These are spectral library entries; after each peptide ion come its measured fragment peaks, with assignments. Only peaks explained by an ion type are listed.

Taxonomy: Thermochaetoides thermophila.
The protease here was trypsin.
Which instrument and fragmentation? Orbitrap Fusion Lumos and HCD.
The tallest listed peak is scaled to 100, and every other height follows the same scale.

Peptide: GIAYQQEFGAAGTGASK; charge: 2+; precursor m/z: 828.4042
207.113/35 internal AY-CO
230.113/10 internal AGT
234.145/30 y2
235.107/15 internal AY
242.150/96 b3
257.124/13 internal QQ
292.129/39 internal YQ
362.204/36 y4
363.167/14 internal AYQ
377.218/19 a4
405.213/12 b4
420.187/15 internal YQQ
463.250/17 y5
516.246/9 b5-NH3
520.272/60 y6
591.309/60 y7
617.296/24 y13-H2O 2+
662.346/25 y8
719.368/92 y9
866.436/100 y10
977.466/13 y11-H2O
995.477/77 y11
1105.524/16 y12-H2O
1106.512/49 y12-NH3
1123.536/73 y12
1233.580/8 y13-H2O
1234.571/42 y13-NH3
1251.595/31 y13
1414.654/14 y14
Posterior probability: 99%